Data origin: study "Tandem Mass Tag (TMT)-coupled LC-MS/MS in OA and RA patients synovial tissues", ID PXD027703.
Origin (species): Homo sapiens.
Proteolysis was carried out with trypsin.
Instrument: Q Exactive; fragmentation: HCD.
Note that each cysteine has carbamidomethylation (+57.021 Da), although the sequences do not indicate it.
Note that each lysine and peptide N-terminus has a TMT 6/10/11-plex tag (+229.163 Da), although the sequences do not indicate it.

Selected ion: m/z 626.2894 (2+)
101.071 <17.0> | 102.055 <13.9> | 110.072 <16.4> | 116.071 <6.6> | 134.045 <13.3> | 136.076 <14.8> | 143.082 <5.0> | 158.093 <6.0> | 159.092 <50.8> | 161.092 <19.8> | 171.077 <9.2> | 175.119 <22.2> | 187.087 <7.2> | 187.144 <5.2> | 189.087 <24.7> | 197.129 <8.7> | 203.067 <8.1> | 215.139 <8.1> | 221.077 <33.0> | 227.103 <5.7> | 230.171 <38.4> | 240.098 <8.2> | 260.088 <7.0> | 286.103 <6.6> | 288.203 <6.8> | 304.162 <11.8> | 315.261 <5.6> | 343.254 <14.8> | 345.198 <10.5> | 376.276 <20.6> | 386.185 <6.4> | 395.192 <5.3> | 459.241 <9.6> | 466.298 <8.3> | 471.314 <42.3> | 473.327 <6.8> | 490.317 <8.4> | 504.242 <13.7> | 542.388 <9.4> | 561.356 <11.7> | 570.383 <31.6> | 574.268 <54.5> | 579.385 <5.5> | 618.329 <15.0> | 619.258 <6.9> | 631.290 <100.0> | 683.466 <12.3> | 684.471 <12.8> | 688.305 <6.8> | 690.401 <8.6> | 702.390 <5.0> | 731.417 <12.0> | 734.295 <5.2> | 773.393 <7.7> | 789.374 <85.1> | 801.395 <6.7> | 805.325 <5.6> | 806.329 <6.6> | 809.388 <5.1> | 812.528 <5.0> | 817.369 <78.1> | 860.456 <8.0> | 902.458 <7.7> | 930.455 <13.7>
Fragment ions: 134.045 = y1; 159.092 = imm W; 203.067 = y2-H2O; 221.077 = y2; 230.171 = whole tag; 345.198 = b1; 459.241 = b2; 574.268 = b3; 631.290 = b4; 789.374 = a5; 817.369 = b5; 902.458 = a6; 930.455 = b6
Peptide: DNDGWLTSD 0.99
Mods: only the fixed ones
Calculated monoisotopic mass: 1250.5618 Da
Mass error: +2.0 ppm
Explained intensity: 48%
Cleavages seen: 8 of 8
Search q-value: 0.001
Organism: Homo sapiens
Order not shown by the fragments: none